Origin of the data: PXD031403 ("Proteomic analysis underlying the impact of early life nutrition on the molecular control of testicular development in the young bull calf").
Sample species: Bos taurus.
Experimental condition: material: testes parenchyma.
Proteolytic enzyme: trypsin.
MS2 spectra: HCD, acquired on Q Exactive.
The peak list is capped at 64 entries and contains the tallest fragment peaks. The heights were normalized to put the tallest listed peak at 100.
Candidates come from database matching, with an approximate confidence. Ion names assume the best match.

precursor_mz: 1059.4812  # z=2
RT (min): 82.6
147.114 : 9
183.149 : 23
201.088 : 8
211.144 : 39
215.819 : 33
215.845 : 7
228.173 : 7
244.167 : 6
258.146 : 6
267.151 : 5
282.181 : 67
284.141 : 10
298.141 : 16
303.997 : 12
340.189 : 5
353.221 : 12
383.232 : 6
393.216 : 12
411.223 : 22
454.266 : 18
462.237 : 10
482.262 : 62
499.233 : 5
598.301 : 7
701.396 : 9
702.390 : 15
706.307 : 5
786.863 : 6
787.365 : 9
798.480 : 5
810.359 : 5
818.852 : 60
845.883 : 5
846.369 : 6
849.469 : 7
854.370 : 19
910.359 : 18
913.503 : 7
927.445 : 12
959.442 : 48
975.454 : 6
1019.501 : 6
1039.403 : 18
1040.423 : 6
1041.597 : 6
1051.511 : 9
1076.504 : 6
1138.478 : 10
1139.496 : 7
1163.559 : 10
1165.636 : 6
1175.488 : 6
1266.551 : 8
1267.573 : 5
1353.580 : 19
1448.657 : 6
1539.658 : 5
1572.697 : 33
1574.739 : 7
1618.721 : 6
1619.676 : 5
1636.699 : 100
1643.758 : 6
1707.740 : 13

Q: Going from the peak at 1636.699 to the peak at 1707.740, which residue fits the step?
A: It works out to 71.041, which fits alanine (A) (residue mass 71.037).

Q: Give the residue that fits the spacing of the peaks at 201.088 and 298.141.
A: Here the gap is 97.053, a match for proline (P) with its residue mass of 97.053.

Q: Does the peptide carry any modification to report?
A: Yes, it is modified: oxidation on M13.

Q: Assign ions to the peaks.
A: [(147.11, "y(1)+ +K"), (462.24, "y(3)+ +WE"), (706.31, "y(5)+ +ED"), (910.36, "y(7)+ +GM[Oxidation]"), (1039.40, "y(8)+ +E"), (1138.48, "y(9)+ +V"), (1266.55, "y(10)+ +Q"), (1353.58, "y(11)+ +S"), (1539.66, "y(12)+ +W"), (1636.70, "y(13)+ +P"), (818.85, "y(13)++"), (1707.74, "y(14)+ +A"), (854.37, "y(14)++"), (959.44, "y(16)++ +PL"), (201.09, "b(2)+ +AE"), (298.14, "b(3)+ +P"), (411.22, "b(4)+ +L"), (482.26, "b(5)+ +A"), (258.15, "y(2)-H2O+"), (846.37, "y(7)-CH4SO+"), (1572.70, "y(13)-CH4SO+"), (1619.68, "y(13)-NH3+"), (927.45, "y(16)-CH4SO++"), (393.22, "b(4)-H2O+"), (383.23, "a(4)+"), (454.27, "a(5)+"), (183.15, "int. PL-CO"), (211.14, "int. PL"), (282.18, "int. PLA"), (284.14, "int. PW"), (340.19, "int. EPL"), (499.23, "int. PWSQ"), (598.30, "int. PWSQV")]

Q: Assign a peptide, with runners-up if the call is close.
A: AEPLAPWSQVEGM[Oxidation]EDWEK
Match probability: 99%

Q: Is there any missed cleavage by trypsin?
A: No.

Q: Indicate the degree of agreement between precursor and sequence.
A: Theoretical m/z 1059.4779; mass error +3.2 ppm.

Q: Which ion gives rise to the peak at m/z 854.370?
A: m/z 854.370 is labelled y(14)++, which refers to the last 14 residues (APWSQVEGMEDWEK), charge 2+.

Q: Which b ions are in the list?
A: b2, b3, b4 and b5.